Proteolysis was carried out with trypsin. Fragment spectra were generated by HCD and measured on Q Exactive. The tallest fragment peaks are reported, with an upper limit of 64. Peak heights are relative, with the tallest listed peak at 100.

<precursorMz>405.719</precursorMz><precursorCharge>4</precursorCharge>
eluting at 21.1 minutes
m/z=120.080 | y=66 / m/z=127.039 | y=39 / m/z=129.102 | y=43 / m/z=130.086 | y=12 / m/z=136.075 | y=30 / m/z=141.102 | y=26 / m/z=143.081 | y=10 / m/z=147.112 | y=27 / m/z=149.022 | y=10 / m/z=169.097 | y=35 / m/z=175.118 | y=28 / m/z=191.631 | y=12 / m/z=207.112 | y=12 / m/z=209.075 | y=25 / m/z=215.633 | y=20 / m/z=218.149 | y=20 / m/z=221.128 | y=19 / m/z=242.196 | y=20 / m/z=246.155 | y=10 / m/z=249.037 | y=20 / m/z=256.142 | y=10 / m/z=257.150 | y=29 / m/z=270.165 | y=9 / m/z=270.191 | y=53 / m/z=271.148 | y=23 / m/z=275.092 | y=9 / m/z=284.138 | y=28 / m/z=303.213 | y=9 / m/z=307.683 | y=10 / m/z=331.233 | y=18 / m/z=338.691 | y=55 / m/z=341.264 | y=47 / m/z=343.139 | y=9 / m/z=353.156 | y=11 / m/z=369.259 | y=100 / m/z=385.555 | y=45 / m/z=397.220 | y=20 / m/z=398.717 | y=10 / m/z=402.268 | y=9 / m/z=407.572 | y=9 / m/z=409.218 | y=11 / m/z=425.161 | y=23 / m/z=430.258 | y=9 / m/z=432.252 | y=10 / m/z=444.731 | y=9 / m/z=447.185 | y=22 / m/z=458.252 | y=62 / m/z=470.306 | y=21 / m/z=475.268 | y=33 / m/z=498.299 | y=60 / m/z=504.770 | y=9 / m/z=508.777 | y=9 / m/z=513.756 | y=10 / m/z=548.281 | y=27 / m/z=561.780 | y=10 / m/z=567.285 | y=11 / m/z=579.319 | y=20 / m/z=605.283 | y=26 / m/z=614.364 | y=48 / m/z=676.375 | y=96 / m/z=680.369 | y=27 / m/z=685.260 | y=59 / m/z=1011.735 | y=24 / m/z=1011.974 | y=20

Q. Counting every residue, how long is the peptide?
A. Residue count: 13.

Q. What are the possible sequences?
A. RLVEPAYDPFERK, 99%

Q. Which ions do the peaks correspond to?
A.
120.080,imm F
129.102,y1-H2O
130.086,y1-NH3
136.075,imm Y
147.112,y1
242.196,a2
270.191,b2
303.213,y2
338.691,y5++
341.264,a3
369.259,b3
432.252,y3
447.185,internal PAYD
470.306,a4
498.299,b4
561.780,y9++
579.319,y4
676.375,y5

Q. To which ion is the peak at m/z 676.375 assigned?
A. Peak m/z 676.375 -> y5: the last 5 residues (PFERK), charge 1+.

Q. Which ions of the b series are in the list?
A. b2, b3 and b4.

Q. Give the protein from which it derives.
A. Uncharacterized protein (CCNA_01024, A0A0H3C8F9), residues 34 to 46.